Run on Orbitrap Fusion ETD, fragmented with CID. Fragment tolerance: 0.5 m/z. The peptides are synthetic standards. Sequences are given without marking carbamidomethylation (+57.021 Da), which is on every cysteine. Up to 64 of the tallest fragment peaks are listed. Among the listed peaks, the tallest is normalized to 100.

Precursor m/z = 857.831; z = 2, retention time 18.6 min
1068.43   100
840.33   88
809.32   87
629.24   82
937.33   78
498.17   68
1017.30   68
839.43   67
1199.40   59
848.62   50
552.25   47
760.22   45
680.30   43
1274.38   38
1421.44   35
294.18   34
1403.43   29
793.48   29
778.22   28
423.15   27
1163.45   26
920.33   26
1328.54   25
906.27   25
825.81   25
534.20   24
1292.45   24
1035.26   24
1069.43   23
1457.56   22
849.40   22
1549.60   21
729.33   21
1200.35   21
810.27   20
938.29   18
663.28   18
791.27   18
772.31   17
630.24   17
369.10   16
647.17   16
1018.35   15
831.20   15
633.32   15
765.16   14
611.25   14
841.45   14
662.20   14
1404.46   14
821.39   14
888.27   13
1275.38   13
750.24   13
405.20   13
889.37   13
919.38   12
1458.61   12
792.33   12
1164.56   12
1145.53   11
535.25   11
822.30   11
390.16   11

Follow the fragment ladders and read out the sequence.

The 2+ precursor ion, m/z 857.831, has neutral mass 1713.647 Da.

y series, read from the C-terminus, beginning at water plus a proton (19.018):
y2 294.18: +275.16 = tentatively C(+57.02) + D, or F + K/Q, or K/Q + M(+15.99), order unknown
y3 423.15: +128.97 = E
y4 552.25: +129.10 = E
y5 680.30: +128.05 = K/Q
y6 809.32: +129.02 = E
y7 937.33: +128.01 = K/Q
y8 1068.43: +131.10 = M
y9 1199.40: +130.97 = M
y10 1328.54: +129.14 = E
y11 1457.56: +129.02 = E
Beyond the last y ion, up to the whole peptide (MH+): 257.09 = tentatively A + W, or C(+57.02) + P, or E + K/Q, or R + T, order unknown

Here is the b series, read from the N-terminus and starting from a proton (1.007):
b? 647.17: +646.16 = a gap (residues unknown)
b? 778.22: +131.05 = M
b? 906.27: +128.05 = K/Q
b? 1035.26: +128.99 = E
b? 1163.45: +128.19 = K/Q
b? 1292.45: +129.00 = E
b? 1421.44: +128.99 = E
b? 1549.60: +128.16 = K/Q
Beyond the last b ion, up to the whole peptide (MH+, less water): 147.04 = possibly F, or M(+15.99)

Sequence with mass gaps: [257.09 Da]EEMM(K/Q)E(K/Q)EE(K/Q)[147.04 Da].

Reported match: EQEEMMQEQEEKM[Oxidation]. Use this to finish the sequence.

- EQ: calculated 257.101, observed 257.09
- M[Oxidation]: calculated 147.035, observed 147.04
The whole peptide comes to 1713.653 Da, against 1713.647 measured.

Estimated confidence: high
Fragment matches:
y8 1068.43
y6 809.32
b5-H2O 629.24
y7 937.33
b4-H2O 498.17
b8-H2O 1017.30
y9 1199.40
parent-H2O 2+ 848.62
y4 552.25
b6-H2O 760.22
y5 680.30
b10-H2O 1274.38
b11 1421.44
y2 294.18
b11-H2O 1403.43
y12 2+ 793.48
b6 778.22
y3 423.15
b9 1163.45
y7-NH3 920.33
y10 1328.54
b7 906.27
y4-H2O 534.20
b10 1292.45
b8 1035.26
y8 isotope 1069.43
y11 1457.56
b12 1549.60
y11 2+ 729.33
y9 isotope 1200.35
y6 isotope 810.27
y7 isotope 938.29
y5-NH3 663.28
y6-H2O 791.27
b3-H2O 369.10
b5 647.17
y5-H2O 662.20
b7-H2O 888.27
b10-H2O isotope 1275.38
a6 750.24
y3-H2O or y6 2+ 405.20
y7-H2O 919.38
y11 isotope 1458.61
b9 isotope 1164.56
y4-H2O isotope 535.25